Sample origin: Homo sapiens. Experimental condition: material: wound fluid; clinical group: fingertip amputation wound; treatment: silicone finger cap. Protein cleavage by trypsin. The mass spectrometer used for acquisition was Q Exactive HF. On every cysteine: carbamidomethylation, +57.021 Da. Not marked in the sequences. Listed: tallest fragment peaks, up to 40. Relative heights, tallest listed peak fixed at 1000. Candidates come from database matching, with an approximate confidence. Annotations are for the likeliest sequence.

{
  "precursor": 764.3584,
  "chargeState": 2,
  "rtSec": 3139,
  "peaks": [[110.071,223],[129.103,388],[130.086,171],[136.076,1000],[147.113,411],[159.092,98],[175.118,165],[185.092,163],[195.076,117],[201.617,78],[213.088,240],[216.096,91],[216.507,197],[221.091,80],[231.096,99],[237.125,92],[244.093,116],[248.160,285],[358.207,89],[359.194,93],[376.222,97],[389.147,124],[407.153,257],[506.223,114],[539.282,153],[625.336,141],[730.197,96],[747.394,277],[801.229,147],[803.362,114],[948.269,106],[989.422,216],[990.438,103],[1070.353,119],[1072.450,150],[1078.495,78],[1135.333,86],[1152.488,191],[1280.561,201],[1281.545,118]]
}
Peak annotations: 129.103: y1-H2O, 130.086: y1-NH3, 136.076: Y immonium, 147.113: y1, 159.092: W immonium, 213.088: int. TE-H2O, 231.096: int. TE, 248.160: y2, 358.207: y3-H2O, 359.194: y3-NH3, 376.222: y3, 539.282: y4, 803.362: b7, 989.422: b8, 1152.488: b9, 1280.561: b10
Interpretation: [+42.0106]-SRTEAESWYQTK
Assignment confidence: very weak
Measured neutral mass: 1526.702 Da